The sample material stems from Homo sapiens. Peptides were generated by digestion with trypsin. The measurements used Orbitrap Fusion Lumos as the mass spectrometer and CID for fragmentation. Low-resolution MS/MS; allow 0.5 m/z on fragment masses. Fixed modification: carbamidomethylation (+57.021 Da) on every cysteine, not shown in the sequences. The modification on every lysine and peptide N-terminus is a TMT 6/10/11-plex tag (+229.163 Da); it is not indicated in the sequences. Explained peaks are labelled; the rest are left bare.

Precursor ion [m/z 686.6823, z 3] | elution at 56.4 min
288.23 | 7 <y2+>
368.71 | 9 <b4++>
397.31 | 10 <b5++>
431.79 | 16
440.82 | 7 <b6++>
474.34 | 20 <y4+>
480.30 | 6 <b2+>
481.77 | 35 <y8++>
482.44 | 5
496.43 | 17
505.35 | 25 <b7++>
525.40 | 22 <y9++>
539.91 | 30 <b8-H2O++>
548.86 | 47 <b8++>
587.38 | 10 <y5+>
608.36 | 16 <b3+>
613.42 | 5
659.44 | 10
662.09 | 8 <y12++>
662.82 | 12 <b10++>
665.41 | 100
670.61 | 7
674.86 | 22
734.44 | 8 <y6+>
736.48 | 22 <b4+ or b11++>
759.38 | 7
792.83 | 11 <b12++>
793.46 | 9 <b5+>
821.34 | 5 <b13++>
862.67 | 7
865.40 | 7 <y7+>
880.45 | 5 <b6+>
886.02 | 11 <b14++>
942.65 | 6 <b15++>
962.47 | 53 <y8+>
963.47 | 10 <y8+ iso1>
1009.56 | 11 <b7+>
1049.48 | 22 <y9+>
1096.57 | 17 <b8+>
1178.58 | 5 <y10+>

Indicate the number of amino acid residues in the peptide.
Number of residues: 16.

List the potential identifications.
HLQQGSESPMM(ox)IGELR
Reliability: high
Not ruled out: HLQQGSESPM(ox)MIGELR - very low
The peaks do not settle the modification site.

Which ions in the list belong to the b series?
b2, b3, b4, b5, b6, b7, b8, b10, b12, b13, b14 and b15.